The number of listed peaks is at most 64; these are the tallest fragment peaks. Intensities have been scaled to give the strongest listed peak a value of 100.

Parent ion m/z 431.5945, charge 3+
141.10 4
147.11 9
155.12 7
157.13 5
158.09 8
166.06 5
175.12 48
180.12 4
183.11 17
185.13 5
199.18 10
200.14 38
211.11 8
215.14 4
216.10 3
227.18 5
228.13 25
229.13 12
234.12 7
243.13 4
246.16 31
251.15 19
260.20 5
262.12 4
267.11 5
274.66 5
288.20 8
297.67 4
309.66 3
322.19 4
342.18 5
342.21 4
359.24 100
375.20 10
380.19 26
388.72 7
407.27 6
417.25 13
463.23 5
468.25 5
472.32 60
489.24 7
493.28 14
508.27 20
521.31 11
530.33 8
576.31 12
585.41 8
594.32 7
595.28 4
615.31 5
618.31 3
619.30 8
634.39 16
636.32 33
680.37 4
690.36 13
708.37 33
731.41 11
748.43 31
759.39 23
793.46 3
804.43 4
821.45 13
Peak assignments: {"int(IA-CO)": 157.13, "y1-NH3": 158.09, "y1": 175.12, "y3²⁺": 180.12, "int(IA)": 185.13, "int(LL-CO)": 199.18, "int(NL-CO)": 200.14, "int(LT)": 215.14, "int(TN)": 216.10, "int(LL)": 227.18, "int(NL)": 228.13, "y2-NH3": 229.13, "int(EL)": 243.13, "y2": 246.16, "b2": 251.15, "int(HE)": 267.11, "b5²⁺": 297.67, "y3-NH3": 342.21, "y3": 359.24, "b3": 380.19, "y4": 472.32, "b4": 493.28, "b5-H2O": 576.31, "y5": 585.41, "b5": 594.32, "a6": 680.37, "b6-H2O": 690.36, "b6": 708.37, "a7": 793.46, "b7-NH3": 804.43, "b7": 821.45}
Hits: {"IHELTNLLIAR": 0.99}
Calculated mass: 1291.7612 Da
Precursor error: +0.3 ppm
Explained intensity: 63%
Backbone bonds with an ion: 9 of 10
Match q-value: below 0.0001
Protein match: 40S ribosomal protein S3 (EHI_146340, C4LT02)
Position in protein: 80-90
Protein's organism: Entamoeba histolytica
Measured neutral mass: 1291.762 Da

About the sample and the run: The sample under study is from Entamoeba histolytica HM-1:IMSS. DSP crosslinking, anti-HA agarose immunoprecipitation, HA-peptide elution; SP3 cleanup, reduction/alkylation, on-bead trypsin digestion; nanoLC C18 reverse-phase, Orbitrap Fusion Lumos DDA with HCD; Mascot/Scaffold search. Conditions of this sample: strain: HM-1:IMSS; material: trophozoites; genotype: empty vector (pEhEx-HA mock); treatment: DSP crosslinking; medium: BIS medium; extract: anti-HA co-immunoprecipitation eluate. Digestion was done with trypsin. Data were collected on Orbitrap Fusion Lumos.